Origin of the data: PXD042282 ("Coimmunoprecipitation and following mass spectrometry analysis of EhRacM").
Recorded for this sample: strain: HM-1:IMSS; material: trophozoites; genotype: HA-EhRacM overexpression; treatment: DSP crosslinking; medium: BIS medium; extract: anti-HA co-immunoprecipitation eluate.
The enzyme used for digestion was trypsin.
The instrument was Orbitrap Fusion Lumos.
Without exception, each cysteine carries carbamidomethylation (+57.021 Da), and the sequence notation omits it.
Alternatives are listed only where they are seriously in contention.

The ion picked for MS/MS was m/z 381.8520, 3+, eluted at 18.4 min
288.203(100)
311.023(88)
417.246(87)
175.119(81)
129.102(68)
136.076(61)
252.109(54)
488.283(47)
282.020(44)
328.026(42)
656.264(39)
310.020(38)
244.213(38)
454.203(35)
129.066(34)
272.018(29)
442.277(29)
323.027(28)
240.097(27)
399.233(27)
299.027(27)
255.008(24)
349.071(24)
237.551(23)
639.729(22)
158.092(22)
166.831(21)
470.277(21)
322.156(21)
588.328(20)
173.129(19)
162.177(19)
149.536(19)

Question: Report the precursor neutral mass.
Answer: (m/z − 1.00728) × 3 = 1142.534 Da.

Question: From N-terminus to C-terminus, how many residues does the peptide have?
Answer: A total of 10 residues.

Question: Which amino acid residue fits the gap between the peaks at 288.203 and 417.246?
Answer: The two peaks differ by 129.043; this matches glutamate (E), residue mass 129.043.

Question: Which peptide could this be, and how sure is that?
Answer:
  NHTTSDAEIR (confidence 0.99)

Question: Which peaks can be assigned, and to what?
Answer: 158.092: y1-17; 175.119: y1; 252.109: b2; 288.203: y2; 399.233: y3-18; 417.246: y3; 454.203: b4; 470.277: y4-18; 488.283: y4; 656.264: b6

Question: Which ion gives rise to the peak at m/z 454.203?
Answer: What appears at m/z 454.203 is b4, namely the first 4 residues (NHTT), charge 1+.

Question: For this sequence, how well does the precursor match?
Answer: Theoretical m/z = 381.8511, thus error = +2.2 ppm.

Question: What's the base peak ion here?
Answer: You are looking at y2 at m/z 288.203, which corresponds to the last 2 residues (IR), charge 1+.